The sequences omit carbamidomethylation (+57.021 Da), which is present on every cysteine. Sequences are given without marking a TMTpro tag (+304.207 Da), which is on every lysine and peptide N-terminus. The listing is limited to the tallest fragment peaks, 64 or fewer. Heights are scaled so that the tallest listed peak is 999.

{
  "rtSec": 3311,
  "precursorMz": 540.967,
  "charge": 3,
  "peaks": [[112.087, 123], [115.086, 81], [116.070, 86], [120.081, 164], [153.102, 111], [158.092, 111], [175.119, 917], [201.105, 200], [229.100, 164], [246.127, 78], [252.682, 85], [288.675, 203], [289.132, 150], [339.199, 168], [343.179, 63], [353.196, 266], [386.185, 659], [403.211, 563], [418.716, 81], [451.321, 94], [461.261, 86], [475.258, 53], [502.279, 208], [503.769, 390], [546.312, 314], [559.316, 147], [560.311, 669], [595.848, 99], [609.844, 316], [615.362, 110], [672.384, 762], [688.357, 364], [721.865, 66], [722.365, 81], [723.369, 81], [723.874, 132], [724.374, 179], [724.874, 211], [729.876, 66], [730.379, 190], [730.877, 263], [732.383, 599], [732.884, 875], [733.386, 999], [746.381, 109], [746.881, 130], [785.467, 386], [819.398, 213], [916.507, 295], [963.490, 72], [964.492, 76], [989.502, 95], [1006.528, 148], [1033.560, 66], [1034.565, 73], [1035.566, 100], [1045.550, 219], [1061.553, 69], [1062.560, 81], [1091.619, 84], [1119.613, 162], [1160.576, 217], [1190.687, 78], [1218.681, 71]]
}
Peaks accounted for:
- 112.087: immonium R-17
- 158.092: y1-17
- 175.119: y1
- 201.105: int(PM-28)
- 229.100: int(PM)
- 288.675: b2^2
- 289.132: y2-17
- 353.196: b3^2
- 386.185: y3-17
- 403.211: y3
- 418.716: b4^2
- 475.258: b5^2
- 502.279: y4
- 503.769: b6^2
- 559.316: b2-17
- 560.311: b7^2
- 609.844: b8^2
- 615.362: y5
- 672.384: y6
- 688.357: b3-17
- 785.467: y7
- 819.398: b4-17
- 916.507: y8
- 989.502: b6-17
- 1006.528: b6
- 1045.550: y9
- 1091.619: a7
- 1119.613: b7
- 1160.576: y10
- 1190.687: a8
- 1218.681: b8
Leading candidate: RDEMLGLVPMR (almost certain)
Intensity explained: 59% | Bonds covered: 9 of 10 | Source protein: DNA repair protein RAD50 (RAD50, Q92878) | Protein's organism: Homo sapiens

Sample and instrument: The sample was prepared from Homo sapiens. Recorded for this sample: material: cells. Proteins were subjected to digestion with trypsin. The peptide ions were fragmented by HCD.